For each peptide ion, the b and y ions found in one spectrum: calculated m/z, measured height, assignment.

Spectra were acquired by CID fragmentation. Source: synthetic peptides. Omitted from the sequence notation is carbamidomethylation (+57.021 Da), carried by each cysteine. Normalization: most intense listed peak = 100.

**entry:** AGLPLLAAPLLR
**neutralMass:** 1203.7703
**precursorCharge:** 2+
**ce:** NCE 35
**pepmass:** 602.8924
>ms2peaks
175.12 [1] = y(1),
242.15 [3] = b(3),
288.20 [1] = y(2),
339.20 [1] = b(4),
377.25 [3] = y(7)^2,
401.29 [1] = y(3),
452.29 [7] = b(5),
482.32 [100] = y(9)^2,
498.34 [20] = y(4),
538.86 [11] = y(10)^2,
565.37 [25] = b(6),
567.37 [5] = y(11)^2,
569.38 [24] = y(5),
636.41 [20] = b(7),
640.41 [30] = y(6),
707.45 [11] = b(8),
753.50 [9] = y(7),
804.50 [1] = b(9),
866.58 [1] = y(8),
917.58 [2] = b(10),
963.63 [7] = y(9),
1030.67 [4] = b(11),
1076.72 [1] = y(10)
END

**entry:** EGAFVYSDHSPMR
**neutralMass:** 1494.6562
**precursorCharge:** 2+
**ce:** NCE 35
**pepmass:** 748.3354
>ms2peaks
258.11 [3] = b(3),
306.16 [1] = y(2),
403.21 [20] = y(3),
405.18 [8] = b(4),
415.18 [3] = y(7)^2,
490.24 [30] = y(4),
496.72 [6] = y(8)^2,
504.25 [9] = b(5),
546.25 [12] = y(9)^2,
547.23 [2] = b(10)^2,
619.78 [29] = y(10)^2,
627.30 [29] = y(5),
655.30 [12] = y(11)^2,
661.28 [2] = b(12)^2,
667.31 [6] = b(6),
683.81 [24] = y(12)^2,
742.33 [6] = y(6),
754.34 [1] = b(7),
829.36 [41] = y(7),
869.37 [7] = b(8),
992.43 [100] = y(8),
1006.43 [14] = b(9),
1091.49 [24] = y(9),
1093.46 [17] = b(10),
1190.51 [1] = b(11),
1238.56 [4] = y(10),
1309.60 [1] = y(11),
1321.55 [4] = b(12),
1366.62 [1] = y(12)
END

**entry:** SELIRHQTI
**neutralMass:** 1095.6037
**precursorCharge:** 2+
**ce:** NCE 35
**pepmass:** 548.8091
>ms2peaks
217.08 [21] = b(2),
233.15 [7] = y(2),
300.18 [1] = b(5)^2,
327.69 [1] = y(5)^2,
330.17 [19] = b(3),
361.21 [5] = y(3),
368.71 [3] = b(6)^2,
384.23 [5] = y(6)^2,
432.74 [89] = b(7)^2,
440.77 [50] = y(7)^2,
443.25 [4] = b(4),
483.26 [100] = b(8)^2,
498.27 [11] = y(4),
505.29 [5] = y(8)^2,
599.35 [23] = b(5),
654.37 [36] = y(5),
736.41 [44] = b(6),
767.45 [23] = y(6),
864.47 [16] = b(7),
880.54 [14] = y(7),
965.52 [1] = b(8),
1009.58 [1] = y(8)
END

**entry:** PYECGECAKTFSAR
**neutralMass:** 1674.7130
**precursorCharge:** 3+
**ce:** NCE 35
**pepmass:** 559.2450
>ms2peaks
167.10 [1] = y(3)^2,
175.12 [2] = y(1),
240.63 [1] = y(4)^2,
246.16 [1] = y(2),
261.12 [10] = b(2),
291.16 [1] = y(5)^2,
333.19 [3] = y(3),
355.20 [2] = y(6)^2,
390.17 [6] = b(3),
470.74 [9] = y(8)^2,
480.26 [10] = y(4),
535.26 [4] = y(9)^2,
548.22 [2] = b(9)^2,
550.20 [30] = b(4),
563.77 [2] = y(10)^2,
581.30 [18] = y(5),
598.74 [5] = b(10)^2,
607.22 [1] = b(5),
643.78 [42] = y(11)^2,
672.27 [1] = b(11)^2,
708.31 [100] = y(12)^2,
709.40 [21] = y(6),
736.26 [3] = b(6),
751.31 [1] = b(13)^2,
780.44 [4] = y(7),
789.84 [62] = y(13)^2,
896.29 [1] = b(7),
940.47 [2] = y(8),
967.33 [3] = b(8),
1069.51 [1] = y(9),
1095.42 [1] = b(9),
1126.53 [1] = y(10),
1196.47 [1] = b(10),
1286.56 [1] = y(11),
1430.57 [1] = b(12)
END

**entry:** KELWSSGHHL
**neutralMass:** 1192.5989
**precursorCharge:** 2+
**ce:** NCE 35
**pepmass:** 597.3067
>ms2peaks
258.14 [5] = b(2),
269.16 [17] = y(2),
366.19 [1] = b(6)^2,
371.23 [12] = b(3),
406.22 [5] = y(3),
412.20 [1] = y(7)^2,
463.23 [6] = b(8)^2,
463.24 [6] = y(4),
468.74 [5] = y(8)^2,
531.76 [100] = b(9)^2,
533.26 [26] = y(9)^2,
550.27 [12] = y(5),
557.31 [18] = b(4),
637.31 [31] = y(6),
644.34 [4] = b(5),
731.37 [5] = b(6),
788.39 [5] = b(7),
823.38 [31] = y(7),
925.45 [53] = b(8),
936.47 [29] = y(8),
1062.51 [3] = b(9),
1065.51 [27] = y(9)
END

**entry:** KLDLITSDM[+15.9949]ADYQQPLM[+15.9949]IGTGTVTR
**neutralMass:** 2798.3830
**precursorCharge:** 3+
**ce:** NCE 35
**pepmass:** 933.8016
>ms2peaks
267.16 [1] = y(5)^2,
276.17 [1] = y(2),
292.19 [2] = b(5)^2,
346.19 [2] = y(7)^2,
357.21 [6] = b(3),
375.24 [7] = y(3),
386.23 [1] = b(7)^2,
470.30 [4] = b(4),
476.25 [7] = y(9)^2,
476.28 [7] = y(4),
517.27 [3] = b(9)^2,
533.30 [16] = y(5),
581.32 [52] = y(11)^2,
583.38 [18] = b(5),
610.30 [3] = b(11)^2,
634.35 [15] = y(6),
645.35 [16] = y(12)^2,
684.43 [100] = b(6),
691.37 [56] = y(7),
709.38 [12] = y(13)^2,
755.86 [14] = b(13)^2,
771.46 [12] = b(7),
790.91 [15] = y(14)^2,
804.46 [43] = y(8),
819.89 [41] = b(14)^2,
848.42 [15] = y(15)^2,
868.41 [48] = b(15)^2,
883.94 [22] = y(16)^2,
886.49 [20] = b(8),
924.96 [61] = b(16)^2,
951.49 [19] = y(9),
957.46 [5] = y(17)^2,
998.47 [21] = b(17)^2,
1033.52 [8] = b(9),
1055.02 [22] = b(18)^2,
1058.49 [16] = y(19)^2,
1064.58 [6] = y(10),
1083.53 [12] = b(19)^2,
1104.56 [9] = b(10),
1109.01 [18] = y(20)^2,
1134.05 [6] = b(20)^2,
1161.63 [75] = y(11),
1162.56 [42] = b(21)^2,
1165.55 [14] = y(21)^2,
1213.08 [10] = b(22)^2,
1219.59 [15] = b(11),
1222.10 [4] = y(22)^2,
1279.61 [14] = y(23)^2,
1289.69 [16] = y(12),
1313.14 [15] = b(24)^2,
1336.15 [5] = y(24)^2,
1382.65 [11] = b(12),
1417.75 [3] = y(13),
1510.71 [12] = b(13),
1580.81 [1] = y(14),
1638.77 [24] = b(14),
1848.90 [1] = b(16)
END

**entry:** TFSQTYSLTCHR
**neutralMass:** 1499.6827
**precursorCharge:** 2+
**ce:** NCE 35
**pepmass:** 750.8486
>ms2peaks
249.12 [6] = b(2),
312.18 [5] = y(2),
336.16 [3] = b(3),
387.19 [1] = y(6)^2,
464.21 [3] = b(4),
468.72 [1] = y(7)^2,
472.21 [23] = y(3),
519.25 [6] = y(8)^2,
565.26 [14] = b(5),
573.26 [51] = y(4),
583.27 [11] = y(9)^2,
626.79 [100] = y(10)^2,
686.34 [32] = y(5),
700.32 [8] = y(11)^2,
728.33 [13] = b(6),
773.37 [78] = y(6),
815.36 [2] = b(7),
928.44 [3] = b(8),
936.44 [73] = y(7),
1029.49 [2] = b(9),
1037.48 [50] = y(8),
1165.54 [8] = y(9),
1189.52 [1] = b(10),
1252.57 [21] = y(10),
1326.58 [7] = b(11),
1399.64 [1] = y(11)
END

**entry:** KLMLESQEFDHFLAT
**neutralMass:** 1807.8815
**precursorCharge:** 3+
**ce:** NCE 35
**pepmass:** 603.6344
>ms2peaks
187.12 [1] = b(3)^2,
191.10 [2] = y(2),
242.19 [1] = b(2),
294.66 [1] = y(5)^2,
304.19 [1] = y(3),
308.18 [1] = b(5)^2,
351.70 [1] = b(6)^2,
352.17 [1] = y(6)^2,
373.23 [1] = b(3),
415.73 [1] = b(7)^2,
425.71 [1] = y(7)^2,
451.26 [1] = y(4),
480.25 [3] = b(8)^2,
486.31 [3] = b(4),
490.23 [1] = y(8)^2,
553.78 [2] = b(9)^2,
554.26 [2] = y(9)^2,
588.31 [2] = y(5),
597.77 [32] = y(10)^2,
611.29 [1] = b(10)^2,
615.35 [4] = b(5),
662.30 [1] = y(11)^2,
679.82 [3] = b(11)^2,
702.39 [2] = b(6),
703.34 [1] = y(6),
753.36 [8] = b(12)^2,
784.36 [1] = y(13)^2,
809.90 [70] = b(13)^2,
830.44 [2] = b(7),
840.90 [1] = y(14)^2,
845.42 [100] = b(14)^2,
850.41 [1] = y(7),
959.49 [3] = b(8),
979.45 [1] = y(8),
1106.56 [1] = b(9),
1107.51 [1] = y(9),
1221.58 [1] = b(10)
END

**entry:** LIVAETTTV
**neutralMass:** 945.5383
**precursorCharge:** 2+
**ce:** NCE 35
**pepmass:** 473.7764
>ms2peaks
219.13 [12] = y(2),
227.18 [73] = b(2),
320.18 [7] = y(3),
326.24 [10] = b(3),
397.28 [11] = b(4),
421.23 [20] = y(4),
526.32 [5] = b(5),
550.27 [5] = y(5),
621.31 [3] = y(6),
627.37 [8] = b(6),
720.38 [100] = y(7),
728.42 [5] = b(7),
829.47 [58] = b(8),
833.46 [10] = y(8)
END

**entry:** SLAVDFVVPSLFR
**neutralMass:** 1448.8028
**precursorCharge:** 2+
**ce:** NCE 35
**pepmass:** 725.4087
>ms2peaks
272.16 [6] = b(3),
322.19 [2] = y(2),
371.23 [5] = b(4),
409.25 [1] = y(7)^2,
435.27 [1] = y(3),
482.78 [1] = y(8)^2,
486.26 [5] = b(5),
522.30 [3] = y(4),
540.30 [1] = y(9)^2,
589.83 [1] = y(10)^2,
619.36 [100] = y(5),
625.35 [2] = y(11)^2,
633.32 [14] = b(6),
718.42 [38] = y(6),
732.39 [12] = b(7),
817.49 [30] = y(7),
831.46 [33] = b(8),
928.51 [2] = b(9),
964.56 [16] = y(8),
1015.55 [1] = b(10),
1079.59 [28] = y(9),
1128.63 [2] = b(11),
1178.66 [6] = y(10),
1249.69 [3] = y(11),
1275.70 [1] = b(12)
END

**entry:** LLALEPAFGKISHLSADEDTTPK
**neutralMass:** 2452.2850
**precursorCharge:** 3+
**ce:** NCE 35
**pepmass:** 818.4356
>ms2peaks
244.17 [2] = y(2),
281.15 [1] = y(5)^2,
298.21 [4] = b(3),
345.21 [1] = y(3),
403.18 [1] = y(7)^2,
411.30 [2] = b(4),
446.26 [4] = y(4),
482.22 [2] = y(9)^2,
538.76 [1] = y(10)^2,
540.34 [5] = b(5),
561.29 [1] = y(5),
577.35 [4] = b(11)^2,
607.29 [3] = y(11)^2,
620.87 [2] = b(12)^2,
637.39 [3] = b(6),
650.80 [2] = y(12)^2,
689.40 [5] = b(13)^2,
690.33 [8] = y(6),
707.35 [4] = y(13)^2,
708.43 [3] = b(7),
745.94 [11] = b(14)^2,
771.39 [4] = y(14)^2,
789.46 [56] = b(15)^2,
805.36 [3] = y(7),
824.97 [1] = b(16)^2,
855.50 [2] = b(8),
873.44 [4] = y(16)^2,
876.39 [3] = y(8),
882.49 [6] = b(17)^2,
908.96 [3] = y(17)^2,
912.52 [1] = b(9),
957.48 [100] = y(18)^2,
963.43 [11] = y(9),
1004.52 [11] = b(19)^2,
1022.01 [23] = y(19)^2,
1040.61 [3] = b(10),
1076.51 [5] = y(10),
1078.55 [16] = y(20)^2,
1105.57 [9] = b(21)^2,
1114.07 [37] = y(21)^2,
1153.70 [3] = b(11),
1170.61 [1] = y(22)^2,
1213.57 [1] = y(11),
1240.73 [1] = b(12),
1300.60 [2] = y(12),
1377.79 [1] = b(13),
1413.69 [1] = y(13),
1490.87 [1] = b(14),
1541.78 [1] = y(14),
1598.80 [1] = y(15),
1648.94 [1] = b(16)
END

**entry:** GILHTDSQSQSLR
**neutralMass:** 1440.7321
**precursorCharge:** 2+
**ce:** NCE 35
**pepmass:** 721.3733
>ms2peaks
284.20 [4] = b(3),
288.20 [2] = y(2),
319.17 [1] = b(6)^2,
375.24 [8] = y(3),
403.21 [1] = y(7)^2,
421.26 [17] = b(4),
470.23 [3] = b(9)^2,
503.29 [7] = y(4),
511.25 [3] = y(9)^2,
522.30 [19] = b(5),
534.26 [3] = b(10)^2,
577.78 [4] = b(11)^2,
579.78 [100] = y(10)^2,
590.33 [20] = y(5),
634.32 [10] = b(12)^2,
636.32 [50] = y(11)^2,
637.33 [19] = b(6),
692.86 [7] = y(12)^2,
718.38 [1] = y(6),
724.36 [1] = b(7),
805.42 [37] = y(7),
852.42 [9] = b(8),
920.44 [59] = y(8),
939.45 [3] = b(9),
1021.49 [88] = y(9),
1067.51 [10] = b(10),
1154.54 [3] = b(11),
1158.55 [20] = y(10),
1267.63 [5] = b(12),
1271.63 [2] = y(11)
END

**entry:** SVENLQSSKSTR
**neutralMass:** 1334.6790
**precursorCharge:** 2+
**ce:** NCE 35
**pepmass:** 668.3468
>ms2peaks
187.11 [1] = b(2),
276.17 [6] = y(2),
316.15 [3] = b(3),
333.18 [1] = y(6)^2,
363.20 [30] = y(3),
397.21 [2] = y(7)^2,
430.19 [9] = b(4),
453.75 [7] = y(8)^2,
487.25 [1] = b(9)^2,
491.29 [12] = y(4),
510.78 [51] = y(9)^2,
543.28 [21] = b(5),
575.30 [100] = y(10)^2,
578.33 [25] = y(5),
581.29 [1] = b(11)^2,
624.83 [9] = y(11)^2,
665.36 [2] = y(6),
671.34 [1] = b(6),
758.37 [4] = b(7),
793.42 [85] = y(7),
845.40 [2] = b(8),
906.50 [29] = y(8),
973.49 [4] = b(9),
1020.54 [22] = y(9),
1060.53 [3] = b(10),
1149.59 [21] = y(10),
1161.57 [3] = b(11)
END

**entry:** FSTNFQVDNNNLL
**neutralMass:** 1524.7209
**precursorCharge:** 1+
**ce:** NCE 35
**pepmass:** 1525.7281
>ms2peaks
450.20 [1] = b(4),
473.27 [1] = y(4),
587.31 [1] = y(5),
597.27 [3] = b(5),
702.34 [4] = y(6),
725.33 [4] = b(6),
801.41 [11] = y(7),
824.39 [17] = b(7),
929.47 [13] = y(8),
939.42 [20] = b(8),
1053.46 [12] = b(9),
1076.54 [10] = y(9),
1167.51 [17] = b(10),
1190.58 [9] = y(10),
1281.55 [23] = b(11),
1291.63 [12] = y(11),
1378.66 [11] = y(12),
1394.63 [100] = b(12)
END